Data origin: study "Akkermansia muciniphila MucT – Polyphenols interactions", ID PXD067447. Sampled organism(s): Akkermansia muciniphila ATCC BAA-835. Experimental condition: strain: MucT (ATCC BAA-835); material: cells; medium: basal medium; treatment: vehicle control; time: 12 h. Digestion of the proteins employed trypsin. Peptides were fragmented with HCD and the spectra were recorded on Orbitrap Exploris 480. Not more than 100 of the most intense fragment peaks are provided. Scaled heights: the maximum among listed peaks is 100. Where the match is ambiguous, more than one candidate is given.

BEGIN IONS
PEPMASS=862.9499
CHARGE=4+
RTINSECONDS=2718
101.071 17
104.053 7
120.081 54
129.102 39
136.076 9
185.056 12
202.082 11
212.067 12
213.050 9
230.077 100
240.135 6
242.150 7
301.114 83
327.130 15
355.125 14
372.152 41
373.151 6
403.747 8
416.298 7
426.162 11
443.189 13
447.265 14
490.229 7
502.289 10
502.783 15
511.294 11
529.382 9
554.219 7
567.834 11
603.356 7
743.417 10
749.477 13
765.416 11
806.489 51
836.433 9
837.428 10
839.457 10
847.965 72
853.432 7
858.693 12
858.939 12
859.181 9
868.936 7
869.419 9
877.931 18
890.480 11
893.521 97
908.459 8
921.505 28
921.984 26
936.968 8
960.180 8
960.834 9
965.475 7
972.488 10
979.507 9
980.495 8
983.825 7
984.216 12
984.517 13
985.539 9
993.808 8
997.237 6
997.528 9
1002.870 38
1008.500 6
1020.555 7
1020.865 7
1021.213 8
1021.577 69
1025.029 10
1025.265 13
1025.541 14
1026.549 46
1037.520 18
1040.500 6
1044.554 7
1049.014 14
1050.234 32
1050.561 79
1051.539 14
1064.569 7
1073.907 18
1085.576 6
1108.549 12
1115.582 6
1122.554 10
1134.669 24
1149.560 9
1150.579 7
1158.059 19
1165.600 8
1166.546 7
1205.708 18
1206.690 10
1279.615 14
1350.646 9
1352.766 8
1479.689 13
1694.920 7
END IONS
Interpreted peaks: 416.298 [y3+ +LRK] | 529.382 [y4+ +L] | 749.477 [y6+ +GY] | 806.489 [y7+ +G] | 403.747 [y7++] | 893.521 [y8+ +S] | 447.265 [y8++] | 1021.577 [y9+ +Q] | 511.294 [y9++] | 1134.669 [y10+ +L] | 567.834 [y10++] | 1205.708 [y11+ +A] | 603.356 [y11++] | 1352.766 [y12+ +F] | 1694.920 [y16+] | 847.965 [y16++] | 921.505 [y17++ +F] | 985.539 [y18++ +K] | 1085.576 [y20++ +AE] | 960.180 [y25+++] | 1002.870 [y27+++ +GA] | 1026.549 [y28+++ +A] | 1050.234 [y29+++ +A] | 1073.907 [y30+++ +A] | 230.077 [b2+ +DN] | 301.114 [b3+ +A] | 372.152 [b4+ +A] | 443.189 [b5+ +A] | 1279.615 [b12+] | 1350.646 [b13+ +A] | 1479.689 [b14+ +E] | 877.931 [b16++ +KF] | 1049.014 [b20++] | 1122.554 [b21++ +F] | 1158.059 [b22++ +A] | 129.102 [y1-H2O+] | 502.289 [y9-H2O++] | 502.783 [y9-NH3++] | 839.457 [y16-NH3++] | 212.067 [b2-H2O+] | 213.050 [b2-NH3+] | 355.125 [b4-NH3+] | 426.162 [b5-NH3+] | 554.219 [b7-NH3+] | 868.936 [b16-H2O++] | 869.419 [b16-NH3++] | 1040.500 [b20-NH3++] | 1149.560 [b22-NH3++] | 202.082 [a2+] | 858.693 [parent-NH3++++] | 242.150 [internal LQ] | 490.229 [internal PSSAF] | 101.071 [immonium Q] | 120.081 [immonium F] | 136.076 [immonium Y] | 858.939 [parent-NH3++++ isotope] | 1050.561 [y29+++ isotope]
Proposed peptides: {"DNAAAGAFYRELAEKFPSSAFALQSGGYLLRK": 0.99}
Modifications: none | Molecular formula: C157H238N42O46 | Theoretical neutral mass: 3447.7575 Da | Mass error: +3.8 ppm | Matched intensity: 76% | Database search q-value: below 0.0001 | Protein match: Ancillary SecYEG translocon subunit/Cell division coordinator CpoB TPR domain-containing protein (Amuc_1056, B2UQZ7) | Taxon: Akkermansia muciniphila